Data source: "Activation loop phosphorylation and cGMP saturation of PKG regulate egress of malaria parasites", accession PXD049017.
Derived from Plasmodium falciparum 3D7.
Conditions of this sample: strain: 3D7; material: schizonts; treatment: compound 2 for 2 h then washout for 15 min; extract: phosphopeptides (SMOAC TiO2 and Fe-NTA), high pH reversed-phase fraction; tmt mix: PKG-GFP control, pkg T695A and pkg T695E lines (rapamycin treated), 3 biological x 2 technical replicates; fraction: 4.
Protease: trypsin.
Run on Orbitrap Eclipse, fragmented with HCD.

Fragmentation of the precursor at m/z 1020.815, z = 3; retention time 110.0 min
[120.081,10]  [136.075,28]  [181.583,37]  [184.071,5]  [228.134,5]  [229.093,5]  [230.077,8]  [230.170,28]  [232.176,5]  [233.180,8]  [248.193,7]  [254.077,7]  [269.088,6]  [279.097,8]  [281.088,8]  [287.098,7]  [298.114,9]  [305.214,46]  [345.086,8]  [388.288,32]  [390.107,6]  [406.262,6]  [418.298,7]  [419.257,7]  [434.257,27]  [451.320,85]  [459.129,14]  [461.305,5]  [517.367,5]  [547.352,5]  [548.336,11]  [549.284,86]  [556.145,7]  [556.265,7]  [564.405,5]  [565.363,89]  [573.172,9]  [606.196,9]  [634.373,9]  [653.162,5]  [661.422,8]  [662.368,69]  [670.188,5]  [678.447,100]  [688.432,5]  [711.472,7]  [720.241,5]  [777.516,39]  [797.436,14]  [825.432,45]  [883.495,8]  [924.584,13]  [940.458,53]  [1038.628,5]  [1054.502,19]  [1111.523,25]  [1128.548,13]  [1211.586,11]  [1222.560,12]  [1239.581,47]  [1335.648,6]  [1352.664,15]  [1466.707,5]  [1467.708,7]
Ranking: {"[TMTpro]-EDLYDNGQINNS[Phospho]C[Carbamidomethyl]DNFVLNK[TMTpro]": "99%"}
Modifications: a TMTpro tag on the N-terminus, phosphorylation on S12, carbamidomethylation on C13 and a TMTpro tag on K20 | Formula: C115[13C]14H201N30[15N]4O47PS | Explained intensity: 77% | Cleavages seen: 16 of 19 | Source protein: Zinc finger protein, putative (PF3D7_1433400, Q8ILC9) | Location: 4738-4757 | Protein's organism: Plasmodium falciparum | Residues the ladder does not order: N11-D14
Labelled peaks: 120.081 imm. F, 136.075 imm. Y, 228.134 internal IN, 229.093 internal NN, 230.077 internal DN, 279.097 internal YD, 287.098 internal DNG, 305.214 intact tag, 390.107 internal C[Carbamidomethyl]DN, 406.262 a1, 434.257 b1, 451.320 y1, 547.352 y2-H2O, 548.336 y2-NH3, 549.284 b2, 565.363 y2, 634.373 a3, 661.422 y3-NH3, 662.368 b3, 678.447 y3, 777.516 y4, 797.436 a4, 825.432 b4, 924.584 y5, 940.458 b5, 1038.628 y6, 1054.502 b6, 1111.523 b7, 1211.586 a8, 1222.560 b8-NH3, 1239.581 b8, 1335.648 b9-NH3, 1352.664 b9, 1466.707 b10, 1467.708 b10 13C